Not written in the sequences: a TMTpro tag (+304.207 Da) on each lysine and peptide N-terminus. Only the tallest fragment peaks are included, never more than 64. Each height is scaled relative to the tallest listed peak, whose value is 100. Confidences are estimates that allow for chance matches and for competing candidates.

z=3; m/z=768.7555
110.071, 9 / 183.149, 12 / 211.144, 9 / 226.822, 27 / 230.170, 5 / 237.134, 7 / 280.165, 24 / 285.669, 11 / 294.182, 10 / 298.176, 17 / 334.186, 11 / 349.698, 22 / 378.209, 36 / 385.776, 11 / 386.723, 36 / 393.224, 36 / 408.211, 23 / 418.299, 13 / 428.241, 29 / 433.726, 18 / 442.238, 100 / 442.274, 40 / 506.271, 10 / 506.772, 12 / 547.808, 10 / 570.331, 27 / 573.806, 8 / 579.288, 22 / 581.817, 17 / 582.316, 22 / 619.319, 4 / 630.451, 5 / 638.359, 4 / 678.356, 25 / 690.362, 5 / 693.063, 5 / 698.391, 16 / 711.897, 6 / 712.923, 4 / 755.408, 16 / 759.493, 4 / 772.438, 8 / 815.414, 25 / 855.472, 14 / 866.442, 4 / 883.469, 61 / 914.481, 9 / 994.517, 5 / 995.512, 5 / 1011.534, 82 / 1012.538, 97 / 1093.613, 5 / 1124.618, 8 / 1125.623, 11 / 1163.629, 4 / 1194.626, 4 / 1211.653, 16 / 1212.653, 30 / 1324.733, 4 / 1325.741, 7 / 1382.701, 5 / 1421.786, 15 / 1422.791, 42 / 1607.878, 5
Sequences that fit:
* HQQGQPLSLPVHVADAFR, secure
PTMs: only the fixed ones
Elemental formula: C97[13C]7H163N29[15N]2O28
Precursor error: -0.5 ppm
Cleavages seen: 14 of 17
Observed mass: 2303.245 Da
Order not fixed by the main ion series: A14-D15, A16-R18
Ions assigned:
110.071, 9 imm H / 183.149, 12 int(PL-28) / 211.144, 9 int(PL) / 226.822, 27 n/a / 230.170, 5 n/a / 237.134, 7 int(VH) / 280.165, 24 int(PLS-18) / 285.669, 11 b2^2 / 294.182, 10 n/a / 298.176, 17 int(PLS) / 334.186, 11 int(PVH) / 349.698, 22 b3^2 / 378.209, 36 b4^2 / 385.776, 11 n/a / 386.723, 36 n/a / 393.224, 36 y3 / 408.211, 23 y7^2 / 418.299, 13 n/a / 428.241, 29 n/a / 433.726, 18 b5-17^2 / 442.238, 100 b5^2 / 442.274, 40 b1 / 506.271, 10 y9^2 / 506.772, 12 y9^2+i / 547.808, 10 n/a / 570.331, 27 b2 / 573.806, 8 n/a / 579.288, 22 y5 / 581.817, 17 b8-18^2 / 582.316, 22 b8-18^2+i / 619.319, 4 int(PVHVAD) / 630.451, 5 n/a / 638.359, 4 b9-18^2 / 678.356, 25 y6 / 690.362, 5 n/a / 693.063, 5 n/a / 698.391, 16 b3 / 711.897, 6 n/a / 712.923, 4 n/a / 755.408, 16 b4 / 759.493, 4 n/a / 772.438, 8 n/a / 815.414, 25 y7 / 855.472, 14 a5 / 866.442, 4 b5-17 / 883.469, 61 b5 / 914.481, 9 y8 / 994.517, 5 y9-17 / 995.512, 5 y9-17+i / 1011.534, 82 y9 / 1012.538, 97 y9+i / 1093.613, 5 b7 / 1124.618, 8 y10 / 1125.623, 11 y10+i / 1163.629, 4 n/a / 1194.626, 4 y11-17 / 1211.653, 16 y11 / 1212.653, 30 n/a / 1324.733, 4 y12 / 1325.741, 7 n/a / 1382.701, 5 n/a / 1421.786, 15 y13 / 1422.791, 42 n/a / 1607.878, 5 n/a

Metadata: Protease used: trypsin. Measurements were performed with Orbitrap Fusion Lumos as the instrument.